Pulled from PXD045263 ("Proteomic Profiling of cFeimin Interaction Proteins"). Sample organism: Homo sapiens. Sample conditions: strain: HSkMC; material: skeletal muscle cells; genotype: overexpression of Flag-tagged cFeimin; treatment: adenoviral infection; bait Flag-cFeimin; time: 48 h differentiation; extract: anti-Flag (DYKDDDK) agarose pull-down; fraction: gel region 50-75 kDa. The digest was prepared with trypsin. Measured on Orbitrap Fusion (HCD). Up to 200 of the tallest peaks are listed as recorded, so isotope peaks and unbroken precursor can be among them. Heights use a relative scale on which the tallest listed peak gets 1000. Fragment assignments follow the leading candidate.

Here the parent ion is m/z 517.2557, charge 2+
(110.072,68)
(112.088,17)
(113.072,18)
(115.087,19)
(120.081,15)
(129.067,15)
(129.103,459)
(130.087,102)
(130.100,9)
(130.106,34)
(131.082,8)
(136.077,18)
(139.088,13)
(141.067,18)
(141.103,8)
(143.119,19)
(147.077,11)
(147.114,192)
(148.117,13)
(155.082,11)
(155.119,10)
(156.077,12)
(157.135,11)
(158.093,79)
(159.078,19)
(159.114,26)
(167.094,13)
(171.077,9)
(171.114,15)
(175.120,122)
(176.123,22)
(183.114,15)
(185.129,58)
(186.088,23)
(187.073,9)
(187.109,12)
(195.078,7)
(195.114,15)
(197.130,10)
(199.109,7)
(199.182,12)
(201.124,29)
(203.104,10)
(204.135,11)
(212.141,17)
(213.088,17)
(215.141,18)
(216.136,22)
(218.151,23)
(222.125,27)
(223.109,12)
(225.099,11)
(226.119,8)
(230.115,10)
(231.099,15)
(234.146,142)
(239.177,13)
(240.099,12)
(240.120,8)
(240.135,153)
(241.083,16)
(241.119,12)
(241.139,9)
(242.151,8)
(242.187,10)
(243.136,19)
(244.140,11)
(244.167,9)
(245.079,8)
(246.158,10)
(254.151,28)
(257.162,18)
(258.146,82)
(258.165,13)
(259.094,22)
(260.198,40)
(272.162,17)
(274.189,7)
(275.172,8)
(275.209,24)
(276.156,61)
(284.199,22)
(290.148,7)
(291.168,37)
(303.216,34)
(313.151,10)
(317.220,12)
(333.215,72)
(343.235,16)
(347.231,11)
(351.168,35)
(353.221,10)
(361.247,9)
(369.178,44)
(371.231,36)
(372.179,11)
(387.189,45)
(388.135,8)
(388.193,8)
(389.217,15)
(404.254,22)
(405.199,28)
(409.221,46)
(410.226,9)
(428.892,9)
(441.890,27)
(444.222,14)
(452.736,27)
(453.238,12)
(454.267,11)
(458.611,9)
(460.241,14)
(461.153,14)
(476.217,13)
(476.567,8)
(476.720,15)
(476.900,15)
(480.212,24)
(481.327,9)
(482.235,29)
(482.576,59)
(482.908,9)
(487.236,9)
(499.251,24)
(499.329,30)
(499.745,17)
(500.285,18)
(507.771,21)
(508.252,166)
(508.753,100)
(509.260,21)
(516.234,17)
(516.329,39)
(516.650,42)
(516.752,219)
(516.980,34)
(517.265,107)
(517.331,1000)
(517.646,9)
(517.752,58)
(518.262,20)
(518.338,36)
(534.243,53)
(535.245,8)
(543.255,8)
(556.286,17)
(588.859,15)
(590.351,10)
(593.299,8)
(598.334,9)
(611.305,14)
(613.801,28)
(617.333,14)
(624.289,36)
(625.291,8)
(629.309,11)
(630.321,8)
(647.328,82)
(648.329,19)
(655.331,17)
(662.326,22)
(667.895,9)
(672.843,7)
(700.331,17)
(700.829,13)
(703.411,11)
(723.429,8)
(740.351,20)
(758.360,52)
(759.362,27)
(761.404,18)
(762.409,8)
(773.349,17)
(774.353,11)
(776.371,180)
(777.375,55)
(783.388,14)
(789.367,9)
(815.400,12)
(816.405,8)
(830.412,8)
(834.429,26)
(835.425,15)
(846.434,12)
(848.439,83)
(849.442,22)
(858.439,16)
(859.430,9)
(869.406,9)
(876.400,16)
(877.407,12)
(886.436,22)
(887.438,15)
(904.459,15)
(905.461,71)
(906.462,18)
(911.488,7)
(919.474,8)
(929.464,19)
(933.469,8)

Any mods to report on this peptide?
No reportable modification.

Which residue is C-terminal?
It is lysine (K).

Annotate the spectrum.
147.114 y1 +K, 276.156 y2 +E, 405.199 y3 +E, 534.243 y4 +E, 647.328 y5 +L, 776.371 y6 +E, 904.459 y7 +K, 452.736 y7^2, 258.146 b2 +EK, 387.189 b3 +E, 758.360 b6 +LEE, 129.103 y1-H2O, 130.087 y1-NH3, 516.234 y4-H2O, 444.222 y7-NH3^2, 240.135 b2-H2O, 241.119 b2-NH3, 369.178 b3-H2O, 611.305 b5-H2O, 740.351 b6-H2O, 508.252 precursor-H2O^2, 353.221 internal KEL-H2O, 371.231 internal KEL, 372.179 internal ELE, 388.135 internal EEE, 130.106 y1-H2O 13C, 148.117 y1 13C, 241.139 b2-H2O 13C, 388.193 b3 13C, 453.238 y7^2 13C, 508.753 precursor-H2O^2 13C, 535.245 y4 13C, 648.329 y5 13C, 759.362 b6 13C, 777.375 y6 13C

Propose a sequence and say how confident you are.
EKELEEEK, 99%

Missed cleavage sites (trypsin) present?
The count is 1, after K2.

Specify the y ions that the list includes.
y1, y2, y3, y4, y5, y6 and y7.

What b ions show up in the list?
b2, b3 and b6.

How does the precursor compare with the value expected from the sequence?
Computed m/z 517.2560, giving -0.7 ppm error.